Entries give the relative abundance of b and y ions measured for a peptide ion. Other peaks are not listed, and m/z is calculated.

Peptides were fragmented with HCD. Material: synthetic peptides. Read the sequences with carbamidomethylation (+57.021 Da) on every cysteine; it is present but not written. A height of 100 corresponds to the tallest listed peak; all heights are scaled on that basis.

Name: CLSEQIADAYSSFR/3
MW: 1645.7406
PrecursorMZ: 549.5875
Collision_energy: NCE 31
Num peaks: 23
175.119 24 y1
248.629 1 y4++
274.122 31 b2
322.187 8 y2
330.161 7 y5++
361.154 16 b3
365.680 1 y6++
409.219 21 y3
423.193 1 y7++
490.197 17 b4
496.251 100 y4
579.283 1 y10++
618.255 74 b5
659.315 72 y5
687.320 3 y12++
730.352 46 y6
731.339 38 b6
802.376 4 b7
845.379 80 y7
916.416 34 y8
917.403 27 b8
988.440 4 b9
1029.500 2 y9

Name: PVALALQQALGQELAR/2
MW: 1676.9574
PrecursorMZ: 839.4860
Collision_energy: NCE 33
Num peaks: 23
175.119 31 y1
197.128 54 b2
246.156 7 y2
268.166 100 b3
359.240 10 y3
381.250 37 b4
452.287 48 b5
488.283 8 y4
565.371 14 b6
616.341 7 y5
673.363 48 y6
693.429 5 b7
786.447 36 y7
821.488 5 b8
857.484 52 y8
892.525 4 b9
985.543 57 y9
1113.601 89 y10
1226.685 81 y11
1297.722 87 y12
1410.806 29 y13
1481.844 38 y14
1580.912 4 y15

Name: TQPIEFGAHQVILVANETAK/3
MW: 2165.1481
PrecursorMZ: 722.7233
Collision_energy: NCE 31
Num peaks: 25
147.113 38 y1
218.150 19 y2
230.114 100 b2
319.198 7 y3
327.166 9 b3
448.240 9 y4
555.272 1 b10++
562.283 14 y5
633.320 28 y6
661.875 3 y12++
725.904 1 y14++
732.389 21 y7
773.383 5 b7
799.438 36 y15++
845.473 28 y8
863.960 26 y16++
920.502 10 y17++
958.557 21 y9
969.028 56 y18++
1010.529 2 b19++
1057.625 11 y10
1185.684 5 y11
1322.743 11 y12
1450.801 1 y14
1597.870 1 y15

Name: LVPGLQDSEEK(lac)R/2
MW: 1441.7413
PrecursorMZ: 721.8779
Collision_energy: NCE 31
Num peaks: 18
175.119 28 y1
213.160 8 b2
310.213 1 b3
367.234 1 b4
375.235 8 y2
504.278 6 y3
538.765 3 y8++
567.275 1 y9++
615.802 100 y10++
633.320 2 y4
634.822 1 b11++
665.336 1 y11++
720.352 21 y5
835.379 29 y6
963.438 11 y7
1076.522 3 y8
1133.543 12 y9
1230.596 18 y10

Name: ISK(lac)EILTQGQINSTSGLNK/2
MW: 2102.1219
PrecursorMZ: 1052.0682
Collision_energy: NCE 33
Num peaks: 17
147.113 17 y1
261.156 36 y2
374.240 12 y3
401.239 14 b3
431.261 29 y4
518.293 38 y5
530.282 100 b4
531.283 46 y10++
619.341 24 y6
643.366 29 b5
706.373 20 y7
820.416 53 y8
933.500 17 y9
1118.580 49 y11
1246.639 12 y12
1347.686 43 y13
1460.770 22 y14

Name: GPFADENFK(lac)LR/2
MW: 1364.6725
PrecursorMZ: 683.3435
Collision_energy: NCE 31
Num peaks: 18
155.081 100 b2
175.119 22 y1
288.203 15 y2
302.150 36 b3
373.187 9 b4
488.214 6 b5
488.319 16 y3
532.772 1 y8++
606.306 1 y9++
617.257 1 b6
635.388 16 y4
654.833 7 y10++
749.430 21 y5
878.473 35 y6
993.500 68 y7
1064.537 72 y8
1191.568 1 b10
1211.605 39 y9

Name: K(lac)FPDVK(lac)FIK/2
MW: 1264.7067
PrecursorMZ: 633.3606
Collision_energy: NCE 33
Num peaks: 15
147.113 12 y1
260.197 5 y2
348.192 15 b2
407.265 9 y3
459.768 17 y7++
533.303 1 y8++
560.271 1 b4
607.381 9 y4
659.340 24 b5
706.450 18 y5
821.477 9 y6
859.456 1 b6
918.529 100 y7
1006.524 1 b7
1065.598 7 y8

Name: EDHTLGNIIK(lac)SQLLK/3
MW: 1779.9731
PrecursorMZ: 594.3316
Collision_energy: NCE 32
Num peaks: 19
147.113 32 y1
187.144 5 y3++
260.197 22 y2
373.281 3 y3
382.136 1 b3
384.170 14 b7++
451.289 19 y7++
483.183 6 b4
501.340 7 y4
588.372 50 y5
596.267 13 b5
653.289 8 b6
761.399 4 b13++
767.332 65 b7
788.488 100 y6
880.416 49 b8
901.572 42 y7
993.500 8 b9
1014.656 4 y8

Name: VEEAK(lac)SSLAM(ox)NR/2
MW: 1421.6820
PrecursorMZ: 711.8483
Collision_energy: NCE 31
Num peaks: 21
175.119 8 y1
229.118 77 b2
289.162 13 y2
358.161 36 b3
429.198 20 b4
436.197 12 y3
458.735 1 b8++
494.253 1 b9++
497.753 9 y8++
507.234 38 y4
620.318 13 y5
629.314 9 b5
707.350 35 y6
716.346 2 b6
794.383 100 y7
916.462 1 b8
994.499 32 y8
1065.536 23 y9
1134.535 9 b10
1194.578 15 y10
1323.621 2 y11

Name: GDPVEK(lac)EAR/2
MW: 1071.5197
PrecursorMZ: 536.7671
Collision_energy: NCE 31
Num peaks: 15
173.056 9 b2
175.119 44 y1
246.156 29 y2
270.108 11 b3
288.161 1 y4++
352.682 2 y5++
375.199 9 y3
402.217 2 y6++
450.743 100 y7++
498.219 4 b5
508.256 4 y8++
575.315 18 y4
704.357 57 y5
803.426 19 y6
900.479 14 y7

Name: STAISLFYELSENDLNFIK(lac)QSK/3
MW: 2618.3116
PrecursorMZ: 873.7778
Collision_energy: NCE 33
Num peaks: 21
147.113 11 y1
181.605 15 y3++
189.087 17 b2
234.145 25 y2
260.124 36 b3
362.203 31 y3
373.208 10 b4
460.240 10 b5
562.320 100 y4
573.324 4 b6
675.404 43 y5
720.393 5 b7
822.472 36 y6
936.515 55 y7
1012.499 3 b9
1049.599 20 y8
1164.626 15 y9
1278.669 17 y10
1407.711 6 y11
1494.743 18 y12
1607.828 5 y13

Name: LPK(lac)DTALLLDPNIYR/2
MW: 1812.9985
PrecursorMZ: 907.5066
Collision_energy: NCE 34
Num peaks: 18
175.119 26 y1
211.144 9 b2
338.182 5 y2
411.260 14 b3
526.287 7 b4
627.335 3 b5
662.362 100 y5
698.372 10 b6
777.389 8 y6
811.456 7 b7
850.965 10 y14++
890.473 14 y7
1003.557 20 y8
1116.641 14 y9
1187.678 11 y10
1288.726 11 y11
1403.753 17 y12
1603.869 7 y13

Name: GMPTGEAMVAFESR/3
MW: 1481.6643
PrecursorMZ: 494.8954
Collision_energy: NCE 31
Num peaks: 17
175.119 67 y1
189.069 16 b2
262.151 39 y2
391.194 44 y3
538.262 96 y4
573.234 2 b6
609.299 100 y5
644.271 6 b7
647.808 5 y12++
708.367 39 y6
775.311 14 b8
839.408 7 y7
874.380 1 b9
910.445 19 y8
945.417 5 b10
1096.509 7 y10
1197.557 6 y11